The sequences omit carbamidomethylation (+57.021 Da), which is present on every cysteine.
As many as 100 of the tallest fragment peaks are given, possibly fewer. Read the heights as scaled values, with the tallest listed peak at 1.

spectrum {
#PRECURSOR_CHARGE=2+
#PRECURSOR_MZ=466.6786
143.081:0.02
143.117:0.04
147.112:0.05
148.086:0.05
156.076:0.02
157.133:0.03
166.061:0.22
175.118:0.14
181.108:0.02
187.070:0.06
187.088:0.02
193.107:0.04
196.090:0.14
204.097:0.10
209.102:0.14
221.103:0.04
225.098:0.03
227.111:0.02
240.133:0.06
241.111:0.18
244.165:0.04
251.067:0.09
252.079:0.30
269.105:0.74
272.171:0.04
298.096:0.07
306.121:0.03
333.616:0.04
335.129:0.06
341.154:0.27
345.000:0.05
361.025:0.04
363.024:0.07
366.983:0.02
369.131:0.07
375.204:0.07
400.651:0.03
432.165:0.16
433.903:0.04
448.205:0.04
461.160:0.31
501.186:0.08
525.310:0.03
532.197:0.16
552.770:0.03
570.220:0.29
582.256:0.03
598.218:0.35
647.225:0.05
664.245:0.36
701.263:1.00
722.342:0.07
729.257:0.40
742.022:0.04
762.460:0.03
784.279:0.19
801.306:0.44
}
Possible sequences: {"MHYCHAN": "99%"}
Elemental formula: C38H53N13O11S2
Calculated mass: 931.3429 Da
Precursor error: -0.3 ppm
Matched intensity: 69%
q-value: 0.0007
Source protein: Protein kinase C-binding protein NELL1 (NELL1, Q92832)
Location: 442-448
Organism: Homo sapiens
Precursor neutral mass: 931.343 Da
Residues whose order the peaks leave open: none
Interpreted peaks:
int(HA-CO): 181.108
y2-NH3: 187.070
y2: 204.097
int(HA): 209.102
a2: 241.111
b2: 269.105
int(CH): 298.096
y3: 341.154
int(CHA): 369.131
b6^2: 400.651
b3: 432.165
int(HYC): 461.160
y4: 501.186
int(YCHA): 532.197
int(HYCH): 598.218
y5-NH3: 647.225
y5: 664.245
a5: 701.263
b5: 729.257
y6-NH3: 784.279
y6: 801.306

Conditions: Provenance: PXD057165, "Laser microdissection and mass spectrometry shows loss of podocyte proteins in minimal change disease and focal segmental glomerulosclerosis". Sample organism: Homo sapiens. The sample: material: kidney glomeruli (laser-microdissected, FFPE biopsy); clinical group: membranous nephropathy. The sample was digested using trypsin. For these measurements the instrument was Q Exactive.